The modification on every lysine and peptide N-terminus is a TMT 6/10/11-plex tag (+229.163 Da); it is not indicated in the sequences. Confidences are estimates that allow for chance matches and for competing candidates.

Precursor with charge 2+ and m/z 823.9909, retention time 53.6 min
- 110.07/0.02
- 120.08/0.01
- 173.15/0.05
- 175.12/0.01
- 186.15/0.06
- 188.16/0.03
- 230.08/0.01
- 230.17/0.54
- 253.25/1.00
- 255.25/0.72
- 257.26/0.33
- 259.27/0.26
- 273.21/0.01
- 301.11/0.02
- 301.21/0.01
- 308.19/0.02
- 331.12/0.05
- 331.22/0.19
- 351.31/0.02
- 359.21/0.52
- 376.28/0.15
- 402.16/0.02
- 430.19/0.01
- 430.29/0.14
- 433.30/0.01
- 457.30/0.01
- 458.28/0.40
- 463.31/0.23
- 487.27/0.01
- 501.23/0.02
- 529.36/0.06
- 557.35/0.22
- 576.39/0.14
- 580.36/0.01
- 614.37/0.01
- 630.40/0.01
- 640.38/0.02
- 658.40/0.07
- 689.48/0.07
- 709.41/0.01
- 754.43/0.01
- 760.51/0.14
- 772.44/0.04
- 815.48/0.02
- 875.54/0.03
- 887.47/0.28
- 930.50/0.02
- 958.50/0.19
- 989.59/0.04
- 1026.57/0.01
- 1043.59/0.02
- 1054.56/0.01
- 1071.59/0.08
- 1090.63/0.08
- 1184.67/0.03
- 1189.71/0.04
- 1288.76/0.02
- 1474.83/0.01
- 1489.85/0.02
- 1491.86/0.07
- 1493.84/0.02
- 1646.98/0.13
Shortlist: {"EVVTNDALLSK": "near certain"}
Precursor mass error: +1.0 ppm
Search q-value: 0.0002
Organism: Pisum sativum
Observed mass: 1645.967 Da
Fragment annotation:
y1+: 376.28
y2+: 463.31
y3+: 576.39
y4+: 689.48
y5+: 760.51
y6+: 875.54
y7+: 989.59
y8+: 1090.63
y9+: 1189.71
y10+: 1288.76
b1+: 359.21
b2+: 458.28
b3+: 557.35
b4+: 658.40
b5+: 772.44
b6+: 887.47
b7+: 958.50
b8+: 1071.59
b9+: 1184.67
b4-H2O+: 640.38
b5-H2O+: 754.43
b8-NH3+: 1054.56
a1+: 331.22
a2+: 430.29
a3+: 529.36
a4+: 630.40
a7+: 930.50
precursor-NH3++: 815.48
precursor+: 1646.98
ND internal: 230.08
NDA internal: 301.11
TND internal: 331.12
TNDA internal: 402.16
VTND internal: 430.19
whole tag: 230.17

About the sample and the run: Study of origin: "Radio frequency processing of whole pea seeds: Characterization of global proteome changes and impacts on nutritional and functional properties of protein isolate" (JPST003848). This sample is of Lathyrus oleraceus subsp. oleraceus origin. Yellow pea seeds were treated with radio frequency processing and the protein isolate was analysed by TMT-labelled global proteomics. Runs are fractions of two TMT plexes; the mixed conditions are labelled within each run. The sample: material: seed protein isolate. Proteins were subjected to digestion with trypsin. Instrument of acquisition: Q Exactive.